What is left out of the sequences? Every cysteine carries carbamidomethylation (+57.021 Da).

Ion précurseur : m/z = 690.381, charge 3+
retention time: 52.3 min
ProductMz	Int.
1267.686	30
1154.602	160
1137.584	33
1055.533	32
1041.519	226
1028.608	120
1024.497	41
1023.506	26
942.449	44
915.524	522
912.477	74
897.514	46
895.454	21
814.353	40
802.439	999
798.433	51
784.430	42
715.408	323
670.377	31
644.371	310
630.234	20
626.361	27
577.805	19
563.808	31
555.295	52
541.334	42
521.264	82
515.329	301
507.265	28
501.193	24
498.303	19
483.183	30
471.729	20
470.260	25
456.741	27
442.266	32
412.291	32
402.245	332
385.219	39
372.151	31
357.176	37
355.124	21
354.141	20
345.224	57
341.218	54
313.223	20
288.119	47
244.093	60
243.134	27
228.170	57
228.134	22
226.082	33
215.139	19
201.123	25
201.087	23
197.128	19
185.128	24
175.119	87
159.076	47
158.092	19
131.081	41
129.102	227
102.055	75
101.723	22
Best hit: VKALEEQNELLSAELGGLR (95%)
Calculated monoisotopic mass: 2068.1164 Da
Matched intensity: 89%
Cleavages seen: 15 of 18
Protein match: Nestin (NES, P48681)
Location: 26-44
Species: Homo sapiens
Order not fixed by the main ion series: V1-K2, A3-L4, G17-L18
Fragment annotation:
102.06: Imm-E
131.08: int. SA-CO
158.09: y1-NH3
159.08: int. SA
175.12: y1
185.13: int. AL
201.09: int. AE
201.12: int. LS
215.14: int. LE-CO
226.08: int. NE-H2O
228.13: int. LGG
228.17: b2
243.13: int. LE
244.09: int. NE
288.12: int. SAE
313.22: int. KAL
341.22: int. LGGL
345.22: y3
354.14: int. EQN-H2O
357.18: int. NEL
372.15: int. EQN
385.22: y4-NH3
402.25: y4
412.29: b4
442.27: int. KALE
456.74: b8(2+)
470.26: int. NELL
498.30: y5-NH3
501.19: int. EEQN
515.33: y5
521.26: b9(2+)
541.33: b5
577.81: b10(2+)
626.36: y6-H2O
644.37: y6
670.38: b6
715.41: y7
784.43: y8-H2O
798.43: b7
802.44: y8
895.45: b8-NH3
897.51: y9-H2O
912.48: b8
915.52: y9
1023.51: b9-H2O
1024.50: b9-NH3
1028.61: y10
1041.52: b9
1137.58: b10-NH3
1154.60: b10
1267.69: b11

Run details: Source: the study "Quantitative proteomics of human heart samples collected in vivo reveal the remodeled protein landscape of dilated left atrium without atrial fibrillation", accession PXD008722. Derived from Homo sapiens. Experimental condition: material: right atrium biopsy; clinical group: mitral valve regurgitation; fraction: 1. Protein digestion was performed with trypsin. MS instrument: Q Exactive | fragmentation: HCD.